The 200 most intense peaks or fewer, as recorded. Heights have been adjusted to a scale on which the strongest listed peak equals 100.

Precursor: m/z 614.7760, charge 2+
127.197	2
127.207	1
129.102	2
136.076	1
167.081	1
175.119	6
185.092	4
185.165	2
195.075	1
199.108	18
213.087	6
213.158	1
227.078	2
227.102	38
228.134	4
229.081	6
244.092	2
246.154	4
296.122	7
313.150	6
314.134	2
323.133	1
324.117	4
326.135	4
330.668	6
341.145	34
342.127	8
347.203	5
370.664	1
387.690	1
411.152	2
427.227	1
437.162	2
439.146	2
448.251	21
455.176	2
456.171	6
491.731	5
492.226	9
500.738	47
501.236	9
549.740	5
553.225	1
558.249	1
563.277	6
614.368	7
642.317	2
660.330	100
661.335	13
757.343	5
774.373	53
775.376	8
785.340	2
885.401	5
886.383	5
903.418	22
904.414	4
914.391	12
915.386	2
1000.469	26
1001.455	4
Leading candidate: (+42.01)-ADPENPDTTAR (confident)
PTMs: acetylation on the N-terminus
Elemental formula: C49H77N15O22
Error: +0.6 ppm
Share of listed intensity explained: 90%
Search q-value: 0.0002
Precursor neutral mass: 1227.537 Da
Annotated peaks: y1 at 175.119, y2 at 246.154, y3 at 347.203, y4 at 448.251, y5 at 563.277, y6 at 660.330, y6²⁺ at 330.668, y7 at 774.373, y7²⁺ at 387.690, y8 at 903.418, y9 at 1000.469, y9²⁺ at 500.738, y10²⁺ at 558.249, b2 at 229.081, b3 at 326.135, b4 at 455.176, y6-H2O at 642.317, y7-NH3 at 757.343, y8-H2O at 885.401, y8-NH3 at 886.383, y9-H2O²⁺ at 491.731, y9-NH3²⁺ at 492.226, y10-NH3²⁺ at 549.740, b4-H2O at 437.162, internal DP-CO at 185.092, internal PE-CO at 199.108, internal DP at 213.087, internal PE at 227.102, internal EN at 244.092, internal PDT-H2O at 296.122, internal PDT at 314.134, internal PEN-H2O at 323.133, internal DPE-H2O at 324.117, internal PEN at 341.145, internal DPE at 342.127, internal DPEN at 456.171, internal PENPD at 553.225, y9²⁺+i at 501.236, y6+i at 661.335, y7+i at 775.376, y8+i at 904.414

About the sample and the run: Cleavage enzyme: trypsin. Fragmentation was carried out by HCD.